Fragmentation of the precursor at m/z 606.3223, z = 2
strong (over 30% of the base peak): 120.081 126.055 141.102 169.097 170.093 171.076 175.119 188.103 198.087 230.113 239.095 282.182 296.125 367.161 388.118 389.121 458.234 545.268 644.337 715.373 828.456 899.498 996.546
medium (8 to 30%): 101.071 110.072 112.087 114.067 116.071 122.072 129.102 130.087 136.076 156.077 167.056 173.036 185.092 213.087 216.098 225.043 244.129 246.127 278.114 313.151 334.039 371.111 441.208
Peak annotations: y1 +R (175.119), y4 +PGE (458.234), y5 +S (545.268), y6 +V (644.337), y7 +A (715.373), y8 +L (828.456), y9 +A (899.498), y10 +P (996.546), b2 +QS (216.098), b3 +P (313.151), y4-17 (441.208), b2-18 (198.087), b3-17 (296.125), b4-17 (367.161), a1 (101.071), a2 (188.103), internal-PA-28 (141.102), internal-PA (169.097), internal-SP (185.092), internal-PAL (282.182), imm R-17 (112.087)
Peptide call: QSPALAVSPGER (prob. 0.99)
Chemical formula: C51H86N16O18 | Theoretical neutral mass: 1210.6306 Da | Intensity explained: 58% | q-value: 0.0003 | Neutral mass: 1210.630 Da | Specificity: one end was not made by the enzyme

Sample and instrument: This one is from Rattus norvegicus. Recorded for this sample: method: nanoLC-MS/MS, data-dependent acquisition, label-free. The proteins underwent trypsin digestion.